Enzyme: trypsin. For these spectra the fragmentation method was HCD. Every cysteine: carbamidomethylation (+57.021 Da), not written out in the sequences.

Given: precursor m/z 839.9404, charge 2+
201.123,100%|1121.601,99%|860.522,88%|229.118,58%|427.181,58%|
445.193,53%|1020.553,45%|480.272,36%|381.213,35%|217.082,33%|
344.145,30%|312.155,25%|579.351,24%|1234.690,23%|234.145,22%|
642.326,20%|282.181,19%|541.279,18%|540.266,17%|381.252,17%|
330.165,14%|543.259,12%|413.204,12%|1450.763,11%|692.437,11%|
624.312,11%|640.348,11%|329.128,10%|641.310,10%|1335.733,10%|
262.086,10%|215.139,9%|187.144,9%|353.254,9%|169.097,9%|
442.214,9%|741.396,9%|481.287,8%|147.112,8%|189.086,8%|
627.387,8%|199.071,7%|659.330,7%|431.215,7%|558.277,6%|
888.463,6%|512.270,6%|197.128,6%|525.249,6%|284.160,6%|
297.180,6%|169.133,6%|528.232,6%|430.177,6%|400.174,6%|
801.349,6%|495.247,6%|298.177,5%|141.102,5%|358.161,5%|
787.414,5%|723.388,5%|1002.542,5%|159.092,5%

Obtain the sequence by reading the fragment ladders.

The precursor, m/z 839.9404 with charge state 2+, has neutral mass 1677.866 Da.

y series, read from the C-terminus, beginning at water plus a proton (19.018):
y1 147.112: +128.094 = K
y2 234.145: +87.033 = S
y3 381.213: +147.068 = F
y5 579.351: +198.138 = maybe V + V
y6 692.437: +113.086 = L/I
y8 860.522: +168.085 = a gap that may be A + P (this step gives no order)
y9 1020.553: +160.031 = C(+57.02)
y10 1121.601: +101.048 = T
y11 1234.690: +113.089 = L/I
y12 1335.733: +101.043 = T
y13 1450.763: +115.030 = D
What is left from the last y ion to MH+: 228.11 = a gap that may be D + L/I, or E + V, or M + P (this step gives no order)

From a start of one proton (1.007), the b ions read from the N-terminal end:
b2 229.118: +228.111 = a gap that may be D + L/I, or E + V, or M + P (this step gives no order)
b3 344.145: +115.027 = D
b4 445.193: +101.048 = T
b5 558.277: +113.084 = L/I
b6 659.330: +101.053 = T

Partial sequence: (228.111 Da)DTLTC(168.085 Da)L(198.138 Da)FSK. L = Leu or Ile.

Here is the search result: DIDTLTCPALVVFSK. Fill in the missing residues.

228.111: DI, 228.111 by calculation
168.085: PA, 168.090 by calculation
198.138: VV, 198.137 by calculation
The peptide's calculated mass is 1677.865 Da.

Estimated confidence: secure
Peak identities:
141.102	int. PA-CO
147.112	y1
169.097	int. PA
187.144	int. TL-CO
189.086	int. DT-CO
197.128	int. TL-H2O
199.071	int. DT-H2O
201.123	a2
215.139	int. TL
217.082	int. DT
229.118	b2
234.145	y2
262.086	int. TC
282.181	int. PAL
312.155	int. IDT-H2O
329.128	int. CPA
330.165	int. IDT
344.145	b3
381.213	y3
381.252	int. PALV
427.181	b4-H2O
430.177	int. TCPA
431.215	int. DTLT
442.214	int. CPAL
445.193	b4
540.266	b5-H2O
558.277	b5
579.351	y5
627.387	int. PALVVF
641.310	b6-H2O
659.330	b6
692.437	y6
801.349	b7-H2O
860.522	y8
1002.542	y9-H2O
1020.553	y9
1121.601	y10
1234.690	y11
1335.733	y12
1450.763	y13